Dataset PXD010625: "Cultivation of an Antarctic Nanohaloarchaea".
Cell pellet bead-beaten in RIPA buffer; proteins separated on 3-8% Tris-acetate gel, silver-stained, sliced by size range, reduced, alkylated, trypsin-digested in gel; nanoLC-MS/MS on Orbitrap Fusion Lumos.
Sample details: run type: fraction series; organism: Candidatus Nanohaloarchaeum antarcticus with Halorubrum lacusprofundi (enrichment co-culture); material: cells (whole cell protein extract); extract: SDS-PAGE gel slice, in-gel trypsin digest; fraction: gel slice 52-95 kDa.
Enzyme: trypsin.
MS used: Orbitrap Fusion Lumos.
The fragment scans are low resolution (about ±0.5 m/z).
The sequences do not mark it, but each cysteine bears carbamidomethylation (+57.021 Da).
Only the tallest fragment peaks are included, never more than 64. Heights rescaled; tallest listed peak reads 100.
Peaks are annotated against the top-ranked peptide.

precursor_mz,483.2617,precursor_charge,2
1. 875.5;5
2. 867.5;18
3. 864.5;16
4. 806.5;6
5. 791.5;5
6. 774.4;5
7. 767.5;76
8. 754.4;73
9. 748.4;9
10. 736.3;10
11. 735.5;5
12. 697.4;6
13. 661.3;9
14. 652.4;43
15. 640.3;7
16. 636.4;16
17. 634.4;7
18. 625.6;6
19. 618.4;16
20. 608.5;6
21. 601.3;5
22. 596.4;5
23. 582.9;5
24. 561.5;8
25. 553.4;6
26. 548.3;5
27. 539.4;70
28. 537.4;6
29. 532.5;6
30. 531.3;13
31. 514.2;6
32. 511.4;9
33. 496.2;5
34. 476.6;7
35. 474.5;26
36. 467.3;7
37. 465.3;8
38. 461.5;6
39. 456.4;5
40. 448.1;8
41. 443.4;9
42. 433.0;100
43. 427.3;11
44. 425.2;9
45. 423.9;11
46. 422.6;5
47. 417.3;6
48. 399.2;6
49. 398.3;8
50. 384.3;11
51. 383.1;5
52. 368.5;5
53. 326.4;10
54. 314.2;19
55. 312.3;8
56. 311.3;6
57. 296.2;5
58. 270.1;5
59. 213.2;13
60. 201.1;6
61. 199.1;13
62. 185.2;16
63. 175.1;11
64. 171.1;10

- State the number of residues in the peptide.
  A total of 9 residues.

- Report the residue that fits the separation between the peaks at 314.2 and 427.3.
  gap=113.1; residue=leucine or isoleucine (L/I); residue mass=113.1

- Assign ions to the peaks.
  175.1 -> y1; 312.3 -> y2; 425.2 -> y3; 539.4 -> y5; 652.4 -> y6; 767.5 -> y7; 384.3 -> y7^2; 864.5 -> y8; 433.0 -> y8^2; 199.1 -> b2; 314.2 -> b3; 427.3 -> b4; 791.5 -> b8; 465.3 -> y4-NH3; 423.9 -> y8-H2O^2; 296.2 -> b3-H2O; 636.4 -> b7-H2O; 171.1 -> a2; 474.5 -> precursor-H2O^2

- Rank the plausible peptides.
  TPDLGGIHR 99%

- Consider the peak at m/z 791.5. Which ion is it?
  Ion b8 is the peak at m/z 791.5: the first 8 residues (TPDLGGIH), charge 1+.

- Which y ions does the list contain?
  y1, y2, y3, y5, y6, y7 and y8.